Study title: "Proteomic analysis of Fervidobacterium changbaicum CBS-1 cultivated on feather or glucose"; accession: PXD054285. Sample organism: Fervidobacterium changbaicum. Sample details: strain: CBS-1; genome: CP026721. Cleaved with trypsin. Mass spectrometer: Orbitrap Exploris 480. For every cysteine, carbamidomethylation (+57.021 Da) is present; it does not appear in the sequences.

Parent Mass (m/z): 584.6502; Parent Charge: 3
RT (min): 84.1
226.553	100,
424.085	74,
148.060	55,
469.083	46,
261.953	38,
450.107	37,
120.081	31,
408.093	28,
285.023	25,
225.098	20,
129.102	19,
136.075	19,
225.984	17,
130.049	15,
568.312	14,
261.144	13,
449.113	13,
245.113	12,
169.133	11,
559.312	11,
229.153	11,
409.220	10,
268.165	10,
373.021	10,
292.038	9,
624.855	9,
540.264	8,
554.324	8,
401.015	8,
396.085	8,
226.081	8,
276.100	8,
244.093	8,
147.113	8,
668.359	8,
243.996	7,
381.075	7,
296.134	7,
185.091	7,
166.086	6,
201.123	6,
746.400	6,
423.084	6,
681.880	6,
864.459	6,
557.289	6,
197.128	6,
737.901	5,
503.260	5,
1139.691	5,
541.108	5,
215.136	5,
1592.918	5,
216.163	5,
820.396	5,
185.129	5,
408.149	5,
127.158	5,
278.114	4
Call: HSAIMKPVASLLNELE
Estimated probability: 99%
Modified residues: none; Share of listed intensity explained: 24%; Species: Fervidobacterium changbaicum; Stretches of unproven order: H1-S2, P7-V8, A9-L11
What each peak is: 148.060 (y1), 225.098 (b2), 130.049 (y1-H2O), 568.312 (b11 2+), 261.144 (y2), 559.312 (b11-H2O 2+), 409.220 (b4), 268.165 (internal PVA), 624.855 (b12 2+), 540.264 (b5), 668.359 (b6), 296.134 (b3), 746.400 (b14 2+), 681.880 (b13 2+), 864.459 (b8), 737.901 (b14-NH3 2+), 503.260 (b10-NH3 2+)